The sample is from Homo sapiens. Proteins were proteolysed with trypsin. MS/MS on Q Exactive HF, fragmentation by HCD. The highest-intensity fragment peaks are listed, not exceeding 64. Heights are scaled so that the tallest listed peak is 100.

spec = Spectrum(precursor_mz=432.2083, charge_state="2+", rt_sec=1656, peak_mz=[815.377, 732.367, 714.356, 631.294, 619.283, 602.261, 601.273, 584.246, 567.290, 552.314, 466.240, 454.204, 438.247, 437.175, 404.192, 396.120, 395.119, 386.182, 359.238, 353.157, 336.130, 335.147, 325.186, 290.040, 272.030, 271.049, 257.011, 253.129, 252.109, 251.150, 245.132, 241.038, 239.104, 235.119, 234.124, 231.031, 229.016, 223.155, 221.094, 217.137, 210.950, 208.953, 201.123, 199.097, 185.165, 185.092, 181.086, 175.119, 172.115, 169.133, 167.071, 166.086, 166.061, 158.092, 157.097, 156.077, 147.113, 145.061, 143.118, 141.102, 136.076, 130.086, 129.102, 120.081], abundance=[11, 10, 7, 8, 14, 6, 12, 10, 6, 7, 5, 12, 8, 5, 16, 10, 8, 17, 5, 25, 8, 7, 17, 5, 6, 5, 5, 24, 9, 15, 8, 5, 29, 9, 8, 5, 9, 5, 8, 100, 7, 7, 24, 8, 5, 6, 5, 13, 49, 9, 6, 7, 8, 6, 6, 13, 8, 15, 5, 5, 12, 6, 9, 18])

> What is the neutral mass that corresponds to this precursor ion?
Subtract 1.00728 from the m/z and multiply the result by 2: 862.402 Da.

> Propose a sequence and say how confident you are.
MLTNHTF
Estimated confidence: fairly confident, 95%
Next best: none

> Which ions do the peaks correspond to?
y1: 166.086
y3: 404.192
y5: 619.283
y6: 732.367
b2: 245.132
y3-H2O: 386.182
y5-H2O: 601.273
y5-NH3: 602.261
y6-H2O: 714.356
a2: 217.137
int. TNH-H2O: 335.147
int. TNH: 353.157
int. TNHT: 454.204
int. LTNH: 466.240
imm. F: 120.081

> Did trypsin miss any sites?
Missed cleavages: none.

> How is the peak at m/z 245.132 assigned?
The ion observed at m/z 245.132 is b2. It represents the first 2 residues (ML), charge 1+.

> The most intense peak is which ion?
m/z 217.137 = a2; the first 2 residues (ML), charge 1+, minus CO.